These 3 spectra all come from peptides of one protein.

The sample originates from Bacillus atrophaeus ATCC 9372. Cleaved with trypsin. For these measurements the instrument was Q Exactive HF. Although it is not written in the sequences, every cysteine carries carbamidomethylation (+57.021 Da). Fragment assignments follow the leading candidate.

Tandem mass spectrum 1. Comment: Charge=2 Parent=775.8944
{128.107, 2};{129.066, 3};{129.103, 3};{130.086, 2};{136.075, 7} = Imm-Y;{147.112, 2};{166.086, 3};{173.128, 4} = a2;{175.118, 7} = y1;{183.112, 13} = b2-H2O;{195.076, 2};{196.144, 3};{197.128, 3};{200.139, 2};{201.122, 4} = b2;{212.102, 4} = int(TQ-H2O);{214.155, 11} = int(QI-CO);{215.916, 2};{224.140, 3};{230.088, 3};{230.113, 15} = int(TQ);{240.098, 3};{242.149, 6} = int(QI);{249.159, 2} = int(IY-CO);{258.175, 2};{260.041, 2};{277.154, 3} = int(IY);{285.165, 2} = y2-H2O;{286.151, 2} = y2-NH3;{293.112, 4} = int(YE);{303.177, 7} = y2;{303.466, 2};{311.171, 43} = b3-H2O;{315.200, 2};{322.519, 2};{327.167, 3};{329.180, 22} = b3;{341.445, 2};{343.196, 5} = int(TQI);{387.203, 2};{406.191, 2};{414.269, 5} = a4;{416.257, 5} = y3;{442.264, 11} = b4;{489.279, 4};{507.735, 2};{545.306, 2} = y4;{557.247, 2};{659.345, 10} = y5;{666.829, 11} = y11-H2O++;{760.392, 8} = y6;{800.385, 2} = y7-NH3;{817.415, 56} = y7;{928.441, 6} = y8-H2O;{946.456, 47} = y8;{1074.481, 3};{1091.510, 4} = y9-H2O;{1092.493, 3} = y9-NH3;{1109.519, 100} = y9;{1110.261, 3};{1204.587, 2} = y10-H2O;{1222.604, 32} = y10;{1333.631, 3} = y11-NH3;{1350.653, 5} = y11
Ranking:
1. VTQIYEGTNEIQR 99%

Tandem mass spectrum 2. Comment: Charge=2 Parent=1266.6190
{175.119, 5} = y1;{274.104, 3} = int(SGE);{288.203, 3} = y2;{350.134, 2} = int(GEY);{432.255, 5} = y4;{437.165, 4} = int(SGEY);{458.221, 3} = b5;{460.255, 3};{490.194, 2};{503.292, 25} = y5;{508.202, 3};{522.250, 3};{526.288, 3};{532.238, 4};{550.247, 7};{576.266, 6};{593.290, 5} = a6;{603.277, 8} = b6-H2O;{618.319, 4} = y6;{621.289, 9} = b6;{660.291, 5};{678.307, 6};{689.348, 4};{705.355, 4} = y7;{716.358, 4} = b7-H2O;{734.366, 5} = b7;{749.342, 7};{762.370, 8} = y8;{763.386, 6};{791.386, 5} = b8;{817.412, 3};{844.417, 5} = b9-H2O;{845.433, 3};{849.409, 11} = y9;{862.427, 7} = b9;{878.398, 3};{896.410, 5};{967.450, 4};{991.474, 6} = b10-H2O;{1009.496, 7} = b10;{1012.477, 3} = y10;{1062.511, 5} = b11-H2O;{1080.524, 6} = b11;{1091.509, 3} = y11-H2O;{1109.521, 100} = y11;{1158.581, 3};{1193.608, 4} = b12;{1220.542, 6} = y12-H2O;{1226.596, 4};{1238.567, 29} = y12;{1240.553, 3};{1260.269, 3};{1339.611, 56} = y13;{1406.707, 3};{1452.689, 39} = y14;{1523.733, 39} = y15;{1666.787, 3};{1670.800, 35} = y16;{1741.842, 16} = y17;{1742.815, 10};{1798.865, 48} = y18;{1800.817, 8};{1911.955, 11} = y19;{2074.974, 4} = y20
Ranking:
1. LASGEYLGAFALTEPYSGSDAGSIR 99%

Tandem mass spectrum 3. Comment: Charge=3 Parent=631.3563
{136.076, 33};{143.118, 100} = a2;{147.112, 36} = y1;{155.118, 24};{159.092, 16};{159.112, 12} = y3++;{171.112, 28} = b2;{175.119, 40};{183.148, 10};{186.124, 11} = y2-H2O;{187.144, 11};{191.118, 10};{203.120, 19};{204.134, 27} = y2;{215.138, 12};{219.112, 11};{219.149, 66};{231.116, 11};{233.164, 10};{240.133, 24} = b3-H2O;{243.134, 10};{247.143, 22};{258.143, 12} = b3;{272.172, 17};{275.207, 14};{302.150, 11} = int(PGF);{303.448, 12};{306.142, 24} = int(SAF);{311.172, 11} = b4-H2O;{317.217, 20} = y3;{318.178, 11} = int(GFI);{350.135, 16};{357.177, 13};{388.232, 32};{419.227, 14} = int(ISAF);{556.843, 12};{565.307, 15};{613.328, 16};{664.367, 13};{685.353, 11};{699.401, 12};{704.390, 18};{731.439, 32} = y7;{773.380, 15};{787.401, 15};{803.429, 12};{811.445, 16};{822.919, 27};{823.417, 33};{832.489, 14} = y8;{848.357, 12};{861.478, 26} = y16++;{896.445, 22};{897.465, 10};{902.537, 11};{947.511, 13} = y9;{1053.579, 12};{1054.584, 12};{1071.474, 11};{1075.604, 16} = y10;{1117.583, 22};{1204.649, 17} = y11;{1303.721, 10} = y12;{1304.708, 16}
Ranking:
1. GISAFIVEKDTPGFIIGK 99%

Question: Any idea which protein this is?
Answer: Short chain acyl-CoA dehydrogenase (BATR1942_10380, A0ABN3ZBW4).

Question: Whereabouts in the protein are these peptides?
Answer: LASGEYLGAFALTEPYSGSDAGSIR (112-136), GISAFIVEKDTPGFIIGK (178-195), VTQIYEGTNEIQR (356-368).

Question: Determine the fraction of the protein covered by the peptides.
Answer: Coverage 15% (56/377 residues).